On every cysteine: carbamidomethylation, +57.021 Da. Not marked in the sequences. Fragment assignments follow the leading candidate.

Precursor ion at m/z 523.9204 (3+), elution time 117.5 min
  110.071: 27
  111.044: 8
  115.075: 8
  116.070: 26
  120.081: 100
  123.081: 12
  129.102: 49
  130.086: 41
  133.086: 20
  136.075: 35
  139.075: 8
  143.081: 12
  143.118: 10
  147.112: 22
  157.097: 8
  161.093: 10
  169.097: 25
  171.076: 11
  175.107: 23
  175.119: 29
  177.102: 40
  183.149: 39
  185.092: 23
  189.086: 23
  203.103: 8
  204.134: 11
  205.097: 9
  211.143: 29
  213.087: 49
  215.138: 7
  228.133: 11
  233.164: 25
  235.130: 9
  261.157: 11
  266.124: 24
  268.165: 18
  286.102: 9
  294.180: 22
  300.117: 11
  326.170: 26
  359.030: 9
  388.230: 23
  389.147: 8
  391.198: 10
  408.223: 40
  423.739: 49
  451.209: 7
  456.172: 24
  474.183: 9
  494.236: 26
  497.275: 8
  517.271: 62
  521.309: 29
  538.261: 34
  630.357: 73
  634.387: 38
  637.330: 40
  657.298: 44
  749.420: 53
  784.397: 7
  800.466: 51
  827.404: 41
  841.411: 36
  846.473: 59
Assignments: y1 +K = 147.11 | y2 +F = 294.18 | y3 +N = 408.22 | y4 +L = 521.31 | y4++ = 261.16 | y5 +L = 634.39 | y6 +D = 749.42 | y7 +P = 846.47 | y7++ = 423.74 | b2 +ST = 189.09 | y1-H2O = 129.10 | y1-NH3 = 130.09 | y3-NH3 = 391.20 | b2-H2O = 171.08 | b3-H2O = 300.12 | b5-H2O = 474.18 | a2 = 161.09 | internal-PDL = 326.17 | imm F = 120.08
Peptide: STESSMTPDLLNFK
Est. probability: 99%
Also possible: none found
Modified residues: none
Precursor error: +0.1 ppm
Cleavages seen: 8 of 13
Measured neutral mass: 1568.739 Da

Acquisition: Organism(s): Mus musculus. Enzyme used for proteolysis: trypsin. Instrument for these spectra: Q Exactive Plus.